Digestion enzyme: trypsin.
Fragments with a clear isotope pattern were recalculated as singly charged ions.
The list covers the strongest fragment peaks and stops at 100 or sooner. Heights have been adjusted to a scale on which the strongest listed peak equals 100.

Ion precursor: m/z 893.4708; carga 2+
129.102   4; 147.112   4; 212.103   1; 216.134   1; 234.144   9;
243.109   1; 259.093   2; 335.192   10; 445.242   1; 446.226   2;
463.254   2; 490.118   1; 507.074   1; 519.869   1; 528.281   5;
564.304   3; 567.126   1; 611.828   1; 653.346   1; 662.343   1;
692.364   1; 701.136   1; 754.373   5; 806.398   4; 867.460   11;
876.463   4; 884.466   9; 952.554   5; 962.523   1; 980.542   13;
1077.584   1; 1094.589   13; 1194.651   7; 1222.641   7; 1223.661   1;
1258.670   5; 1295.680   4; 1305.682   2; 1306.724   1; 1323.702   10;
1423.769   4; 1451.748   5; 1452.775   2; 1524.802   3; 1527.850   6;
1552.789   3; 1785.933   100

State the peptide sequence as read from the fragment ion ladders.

Since the precursor at m/z 893.4708 has charge 2+, its neutral mass is 1784.927 Da.

Start at 19.018 (water plus a proton) and follow the y series from the C-terminus:
y1 147.112: +128.094 = K
y2 234.144: +87.032 = S
y3 335.192: +101.048 = T
y4 463.254: +128.062 = Q
y5 564.304: +101.050 = T
y6 692.364: +128.060 = Q
y7 806.398: +114.034 = N
y? 1258.670: +452.272 = a stretch that the mass alone does not identify
y? 1527.850: +269.180 = a gap consistent with L/I + R
MH+ - last y ion: 258.08 = maybe E + E

b series, N-terminal residue first, counted from a proton (1.007):
b2 259.093: +258.086 = maybe E + E
b4 528.281: +269.188 = a gap consistent with L/I + R
b6 754.373: +226.092 = a gap consistent with E + P
b7 867.460: +113.087 = L/I
b8 980.542: +113.082 = L/I
b9 1094.589: +114.047 = N
b10 1222.641: +128.052 = Q
b11 1323.702: +101.061 = T
b12 1451.748: +128.046 = Q
b13 1552.789: +101.041 = T
Mass difference, last b ion to MH+ minus H2O: 215.13 = a gap consistent with K + S

Putting the steps together: [258.086 Da][269.188 Da][226.092 Da]LLNQTQTSK. This is not a full sequence. Each L may be isoleucine.

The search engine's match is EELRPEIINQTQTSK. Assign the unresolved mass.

Gap 258.086 -> EE (258.085)
Gap 269.188 -> LR (269.185)
Gap 226.092 -> PE (226.095)
Total: 1784.927 Da calculated, 1784.927 Da from the precursor.

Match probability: 99%
Peaks accounted for:
* 129.10 = y1-H2O
* 147.11 = y1
* 216.13 = y2-H2O
* 234.14 = y2
* 243.11 = internal NQ
* 259.09 = b2
* 335.19 = y3
* 445.24 = y4-H2O
* 446.23 = y4-NH3
* 463.25 = y4
* 528.28 = b4
* 564.30 = y5
* 611.83 = b10++
* 653.35 = b11-H2O++
* 662.34 = b11++
* 692.36 = y6
* 754.37 = b6
* 806.40 = y7
* 867.46 = b7
* 884.47 = precursor-H2O++
* 962.52 = b8-H2O
* 980.54 = b8
* 1094.59 = b9
* 1194.65 = a10
* 1222.64 = b10
* 1258.67 = y11
* 1305.68 = b11-H2O
* 1323.70 = b11
* 1451.75 = b12
* 1524.80 = a13
* 1527.85 = y13
* 1552.79 = b13
* 1785.93 = precursor